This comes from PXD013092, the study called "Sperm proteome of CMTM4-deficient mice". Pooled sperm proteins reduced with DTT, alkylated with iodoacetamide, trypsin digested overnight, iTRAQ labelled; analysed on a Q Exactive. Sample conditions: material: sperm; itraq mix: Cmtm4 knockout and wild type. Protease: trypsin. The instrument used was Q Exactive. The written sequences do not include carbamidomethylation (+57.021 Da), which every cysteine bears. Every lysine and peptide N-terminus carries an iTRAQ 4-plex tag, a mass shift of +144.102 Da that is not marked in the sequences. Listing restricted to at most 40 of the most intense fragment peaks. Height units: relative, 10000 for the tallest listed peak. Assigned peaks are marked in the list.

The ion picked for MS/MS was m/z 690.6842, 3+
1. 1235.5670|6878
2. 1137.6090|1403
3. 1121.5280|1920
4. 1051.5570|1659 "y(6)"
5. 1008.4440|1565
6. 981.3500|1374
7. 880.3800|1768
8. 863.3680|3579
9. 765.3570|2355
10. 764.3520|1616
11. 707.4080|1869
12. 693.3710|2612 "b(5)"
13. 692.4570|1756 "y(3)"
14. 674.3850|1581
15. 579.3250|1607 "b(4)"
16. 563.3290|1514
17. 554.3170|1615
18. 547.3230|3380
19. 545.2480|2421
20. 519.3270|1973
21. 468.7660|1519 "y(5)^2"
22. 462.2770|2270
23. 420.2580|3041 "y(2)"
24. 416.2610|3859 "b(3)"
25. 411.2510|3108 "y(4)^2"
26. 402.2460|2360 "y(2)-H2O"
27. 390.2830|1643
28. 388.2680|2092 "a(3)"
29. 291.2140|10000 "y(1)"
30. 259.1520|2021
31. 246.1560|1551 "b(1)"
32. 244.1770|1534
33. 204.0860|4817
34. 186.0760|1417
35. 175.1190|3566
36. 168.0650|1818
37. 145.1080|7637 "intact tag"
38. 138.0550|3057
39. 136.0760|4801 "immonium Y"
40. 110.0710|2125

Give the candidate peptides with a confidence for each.
TGLYNYYDDEKEK (0.99)

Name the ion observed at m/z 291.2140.
The ion observed at m/z 291.2140 is y(1). It represents the last residue (K), charge 1+.

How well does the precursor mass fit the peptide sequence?
The calculated value is m/z 690.6846, and the resulting error is -0.5 ppm.

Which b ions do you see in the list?
b1, b3, b4 and b5.